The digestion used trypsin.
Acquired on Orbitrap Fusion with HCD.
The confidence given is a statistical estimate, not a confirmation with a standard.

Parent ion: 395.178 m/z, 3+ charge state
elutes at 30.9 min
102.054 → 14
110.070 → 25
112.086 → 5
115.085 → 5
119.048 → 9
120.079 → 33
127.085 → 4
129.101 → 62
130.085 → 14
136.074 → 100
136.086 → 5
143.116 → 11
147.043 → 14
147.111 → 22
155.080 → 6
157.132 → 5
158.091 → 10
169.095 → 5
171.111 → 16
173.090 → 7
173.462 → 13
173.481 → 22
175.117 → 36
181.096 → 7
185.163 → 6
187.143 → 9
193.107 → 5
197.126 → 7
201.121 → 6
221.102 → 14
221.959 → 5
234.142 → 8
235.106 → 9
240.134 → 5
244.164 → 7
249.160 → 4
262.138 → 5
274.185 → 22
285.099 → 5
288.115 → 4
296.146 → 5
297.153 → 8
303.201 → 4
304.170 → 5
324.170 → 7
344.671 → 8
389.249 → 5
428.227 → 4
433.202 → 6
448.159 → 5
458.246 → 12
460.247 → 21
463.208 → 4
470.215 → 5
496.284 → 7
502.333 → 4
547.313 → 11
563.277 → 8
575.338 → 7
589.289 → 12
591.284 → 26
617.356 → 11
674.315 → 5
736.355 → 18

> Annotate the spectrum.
{"102.054": "immonium E", "110.070": "immonium H", "112.086": "immonium R-NH3", "120.079": "immonium F", "136.074": "immonium Y", "158.091": "y1-NH3", "175.117": "y1", "274.185": "y2", "448.159": "b3", "460.247": "y4", "589.289": "y5", "736.355": "y6"}

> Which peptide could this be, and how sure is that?
YM(+15.99)HFEGEVR (prob. 99%)